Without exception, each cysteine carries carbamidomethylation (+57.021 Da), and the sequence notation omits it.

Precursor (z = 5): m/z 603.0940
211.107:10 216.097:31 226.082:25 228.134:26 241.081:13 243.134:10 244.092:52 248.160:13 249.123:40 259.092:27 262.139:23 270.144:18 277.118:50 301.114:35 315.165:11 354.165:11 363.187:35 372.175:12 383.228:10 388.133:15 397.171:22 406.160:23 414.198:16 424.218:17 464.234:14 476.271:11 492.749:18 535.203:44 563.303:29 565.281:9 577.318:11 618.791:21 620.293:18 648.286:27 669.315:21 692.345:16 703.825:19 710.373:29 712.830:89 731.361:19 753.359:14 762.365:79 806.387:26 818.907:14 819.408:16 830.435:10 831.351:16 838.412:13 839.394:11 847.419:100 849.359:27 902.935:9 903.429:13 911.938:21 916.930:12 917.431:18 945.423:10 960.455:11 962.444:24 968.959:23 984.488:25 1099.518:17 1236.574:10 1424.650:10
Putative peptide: FEEELSNLLNEGLVSTHDHHFSLTDK, firm, 99%
Molecular formula: C132H199N35O46
Calculated mass: 3010.4308 Da
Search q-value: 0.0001
From protein: N(4)-bis(aminopropyl)spermidine synthase (bpsA, B5Y8E1)
Location: 33-58
Order not shown by the fragments: F1-E2, S6-N7, D25-K26
What each peak is:
211.107 10 ?
216.097 31 int. NE-CO
226.082 25 int. NE-H2O
228.134 26 int. NL
241.081 13 int. EE-H2O
243.134 10 int. EL
244.092 52 int. NE
248.160 13 ?
249.123 40 a2
259.092 27 int. EE
262.139 23 y2
270.144 18 ?
277.118 50 b2
301.114 35 int. NEG
315.165 11 int. LSN
354.165 11 int. EEL-H2O
363.187 35 y3
372.175 12 int. EEL
383.228 10 ?
388.133 15 int. EEE
397.171 22 ?
406.160 23 b3
414.198 16 int. LNEG
424.218 17 y7^2+
464.234 14 ?
476.271 11 y4
492.749 18 y8^2+
535.203 44 b4
563.303 29 y5
565.281 9 y15^3+
577.318 11 ?
618.791 21 y10^2+
620.293 18 a5
648.286 27 b5
669.315 21 y11^2+
692.345 16 ?
703.825 19 y12-H2O^2+
710.373 29 y6
712.830 89 y12^2+
731.361 19 ?
753.359 14 y13-H2O^2+
762.365 79 y13^2+
806.387 26 ?
818.907 14 y14^2+
819.408 16 y14^2+ isotope
830.435 10 ?
831.351 16 b7-H2O
838.412 13 y15-H2O^2+
839.394 11 ?
847.419 100 ?
849.359 27 b7
902.935 9 y16-H2O^2+
903.429 13 y16-NH3^2+
911.938 21 y16^2+
916.930 12 ?
917.431 18 b24^3+
945.423 10 b8-NH3
960.455 11 y17-NH3^2+
962.444 24 b8
968.959 23 y17^2+
984.488 25 y8
1099.518 17 y9
1236.574 10 y10
1424.650 10 y12
Probable second peptide in the scan: YPEIEVVAVNDITDTK, charge 3, m/z 602.64; its peaks: y2 248.16, y4 464.23, y5 577.32, y6 692.35, b6 731.36, y7 806.39

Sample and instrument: Sample conditions: organism: SEM1b microbial consortium (Ruminiclostridium thermocellum, Coprothermobacter proteolyticus, Methanothermobacter thermautotrophicus and others); material: cells from culture; medium: spruce cellulose medium; time: 13 h. Cleavage enzyme: trypsin. Instrument = Q Exactive; fragmentation = HCD.